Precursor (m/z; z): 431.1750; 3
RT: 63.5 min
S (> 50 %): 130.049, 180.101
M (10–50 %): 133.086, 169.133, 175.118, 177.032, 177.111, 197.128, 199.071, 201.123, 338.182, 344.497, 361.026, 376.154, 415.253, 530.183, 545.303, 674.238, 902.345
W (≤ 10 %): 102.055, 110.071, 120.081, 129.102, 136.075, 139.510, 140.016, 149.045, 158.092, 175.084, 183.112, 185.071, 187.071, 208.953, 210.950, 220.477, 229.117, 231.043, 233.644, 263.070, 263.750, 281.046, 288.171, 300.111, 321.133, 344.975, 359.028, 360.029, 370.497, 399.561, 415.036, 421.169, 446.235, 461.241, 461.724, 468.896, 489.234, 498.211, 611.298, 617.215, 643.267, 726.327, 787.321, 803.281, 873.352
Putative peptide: LM(ox)DLGC(gsh)YR
Assignment confidence: 35%
Precursor neutral mass: 1290.503 Da
Peak assignments:
y1	175.12
y2	338.18
y4	803.28
b3	376.15
b4	489.23
y1-NH3	158.09
b2-CH4SO	197.13
a4	461.24
immonium Y	136.08

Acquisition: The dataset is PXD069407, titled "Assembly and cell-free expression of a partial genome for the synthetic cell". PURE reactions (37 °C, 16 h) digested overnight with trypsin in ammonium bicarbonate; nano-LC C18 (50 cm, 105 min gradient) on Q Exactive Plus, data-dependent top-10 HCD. The proteins were cleaved with trypsin.